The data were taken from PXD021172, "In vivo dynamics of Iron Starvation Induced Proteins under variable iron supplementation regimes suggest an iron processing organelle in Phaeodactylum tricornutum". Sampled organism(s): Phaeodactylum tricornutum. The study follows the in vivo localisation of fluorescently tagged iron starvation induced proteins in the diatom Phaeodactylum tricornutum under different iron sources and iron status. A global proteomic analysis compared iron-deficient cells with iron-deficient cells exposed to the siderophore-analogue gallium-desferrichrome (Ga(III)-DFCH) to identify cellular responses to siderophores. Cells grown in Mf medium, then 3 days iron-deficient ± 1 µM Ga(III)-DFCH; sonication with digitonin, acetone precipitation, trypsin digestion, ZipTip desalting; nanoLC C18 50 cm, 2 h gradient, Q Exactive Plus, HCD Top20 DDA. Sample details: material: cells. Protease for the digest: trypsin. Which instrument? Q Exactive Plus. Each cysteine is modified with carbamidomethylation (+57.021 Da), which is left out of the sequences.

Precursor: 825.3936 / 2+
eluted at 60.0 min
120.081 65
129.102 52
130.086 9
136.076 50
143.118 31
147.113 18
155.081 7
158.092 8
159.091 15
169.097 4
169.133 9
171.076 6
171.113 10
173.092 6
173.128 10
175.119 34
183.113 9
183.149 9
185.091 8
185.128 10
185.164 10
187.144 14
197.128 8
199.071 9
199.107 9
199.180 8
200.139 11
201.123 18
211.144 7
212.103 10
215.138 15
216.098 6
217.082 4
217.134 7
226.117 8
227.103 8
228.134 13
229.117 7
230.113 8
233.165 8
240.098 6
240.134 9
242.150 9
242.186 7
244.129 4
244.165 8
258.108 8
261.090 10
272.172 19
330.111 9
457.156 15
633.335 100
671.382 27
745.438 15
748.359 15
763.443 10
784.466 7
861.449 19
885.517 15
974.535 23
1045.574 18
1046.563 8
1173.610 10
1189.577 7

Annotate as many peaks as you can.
{"175.119": "y1", "272.172": "y2", "633.335": "y5", "748.359": "y6", "861.449": "y7", "974.535": "y8", "1045.574": "y9", "1173.610": "y10", "217.082": "b2", "158.092": "y1-NH3", "199.071": "b2-H2O", "330.111": "b3-H2O", "136.076": "immonium Y"}

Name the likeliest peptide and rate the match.
ESMEQALLDPTYPR - firm, 99%

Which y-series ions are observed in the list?
y1, y2, y5, y6, y7, y8, y9 and y10.

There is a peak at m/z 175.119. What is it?
You are looking at y1 at m/z 175.119, which corresponds to the last residue (R), charge 1+.

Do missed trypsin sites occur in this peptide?
Count: 0.

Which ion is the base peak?
Assignment for m/z 633.335: y5, i.e. the last 5 residues (PTYPR), charge 1+.